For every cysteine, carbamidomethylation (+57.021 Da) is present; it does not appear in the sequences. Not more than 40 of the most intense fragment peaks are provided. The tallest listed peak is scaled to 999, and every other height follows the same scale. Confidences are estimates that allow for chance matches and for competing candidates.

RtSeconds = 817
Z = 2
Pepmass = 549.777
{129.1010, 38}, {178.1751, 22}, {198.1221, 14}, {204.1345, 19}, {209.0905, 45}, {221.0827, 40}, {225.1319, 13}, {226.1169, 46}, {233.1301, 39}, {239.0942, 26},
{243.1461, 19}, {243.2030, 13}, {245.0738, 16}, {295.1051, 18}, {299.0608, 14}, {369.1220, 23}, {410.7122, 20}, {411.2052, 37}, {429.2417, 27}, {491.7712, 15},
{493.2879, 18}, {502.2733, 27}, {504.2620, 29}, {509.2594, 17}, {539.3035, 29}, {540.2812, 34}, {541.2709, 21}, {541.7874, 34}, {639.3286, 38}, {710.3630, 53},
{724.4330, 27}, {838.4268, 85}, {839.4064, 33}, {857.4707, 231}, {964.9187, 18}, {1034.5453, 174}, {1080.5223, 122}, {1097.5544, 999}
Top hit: M[Oxidation]IQAHQQAR
P(correct): 90%
PTMs: oxidation on M1
Chemical formula: C44H75N17O14S
Cleavages seen: 4 of 8
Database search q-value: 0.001
Protein match: LOBE (PRAS40, Q7JXA2)
Residues the ladder does not order: M1-I2, Q6-R9
Peak assignments:
mz,ion
502.2733,y4
639.3286,y5
710.3630,y6
838.4268,y7
411.2052,y7-17^2
233.1301,a2
541.2709,parent-17^2

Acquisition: The material is from Drosophila melanogaster. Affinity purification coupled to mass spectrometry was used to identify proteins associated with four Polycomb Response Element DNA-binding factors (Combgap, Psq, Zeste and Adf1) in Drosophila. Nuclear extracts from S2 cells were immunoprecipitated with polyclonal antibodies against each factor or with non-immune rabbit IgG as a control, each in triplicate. The sample: strain: S2 cells; material: nuclear extract; extract: immunoprecipitation eluate. Enzymatic digestion was performed using trypsin. Spectrometer: Orbitrap Fusion Lumos.